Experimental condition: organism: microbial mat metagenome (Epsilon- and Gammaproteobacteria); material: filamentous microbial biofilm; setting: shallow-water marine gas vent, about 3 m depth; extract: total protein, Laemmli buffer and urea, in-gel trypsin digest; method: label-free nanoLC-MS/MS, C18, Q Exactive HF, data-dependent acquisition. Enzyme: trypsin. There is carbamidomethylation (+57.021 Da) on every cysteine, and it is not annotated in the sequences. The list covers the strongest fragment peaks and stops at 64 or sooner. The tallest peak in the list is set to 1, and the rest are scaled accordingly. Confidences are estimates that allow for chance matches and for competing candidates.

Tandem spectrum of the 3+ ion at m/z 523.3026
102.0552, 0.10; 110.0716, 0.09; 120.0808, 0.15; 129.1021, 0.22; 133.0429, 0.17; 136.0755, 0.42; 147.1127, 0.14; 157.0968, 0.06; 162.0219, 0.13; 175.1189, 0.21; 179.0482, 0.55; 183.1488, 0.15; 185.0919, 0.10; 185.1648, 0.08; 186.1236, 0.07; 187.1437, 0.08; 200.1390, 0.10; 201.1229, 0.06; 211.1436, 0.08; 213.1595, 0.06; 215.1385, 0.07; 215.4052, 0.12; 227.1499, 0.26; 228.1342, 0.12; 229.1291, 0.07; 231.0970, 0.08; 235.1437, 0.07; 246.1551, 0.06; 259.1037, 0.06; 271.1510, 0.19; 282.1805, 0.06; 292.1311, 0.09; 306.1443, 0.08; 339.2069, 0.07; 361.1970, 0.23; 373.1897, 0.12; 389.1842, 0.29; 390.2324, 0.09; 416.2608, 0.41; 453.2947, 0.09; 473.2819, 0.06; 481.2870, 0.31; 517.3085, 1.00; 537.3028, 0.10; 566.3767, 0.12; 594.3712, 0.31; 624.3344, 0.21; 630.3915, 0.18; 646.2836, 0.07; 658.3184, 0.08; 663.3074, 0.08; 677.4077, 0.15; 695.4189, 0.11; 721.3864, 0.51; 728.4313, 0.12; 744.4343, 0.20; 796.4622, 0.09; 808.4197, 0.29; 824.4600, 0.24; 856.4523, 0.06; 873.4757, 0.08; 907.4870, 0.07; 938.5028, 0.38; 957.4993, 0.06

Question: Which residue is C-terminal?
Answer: Arginine, i.e. R.

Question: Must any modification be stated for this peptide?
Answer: No, none to report.

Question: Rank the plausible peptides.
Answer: RNPILTENITGLAR
ID confidence: almost certain

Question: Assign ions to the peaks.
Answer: 102.0552 imm. E | 175.1189 y1 | 229.1291 y2-NH3 | 246.1551 y2 | 271.1510 b2 | 339.2069 b6-H2O²⁺ | 416.2608 y4 | 453.2947 a4 | 481.2870 b4 | 517.3085 y5 | 566.3767 a5 | 594.3712 b5 | 630.3915 y6 | 677.4077 b6-H2O | 695.4189 b6 | 744.4343 y7 | 796.4622 a7 | 824.4600 b7 | 856.4523 y8-NH3 | 873.4757 y8 | 938.5028 b8 | 957.4993 y9-NH3

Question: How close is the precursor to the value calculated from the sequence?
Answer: Theory gives m/z 523.3020; the error is then +1.1 ppm.

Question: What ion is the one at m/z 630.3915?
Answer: At m/z 630.3915 the ion is y6, which denotes the last 6 residues (ITGLAR), charge 1+.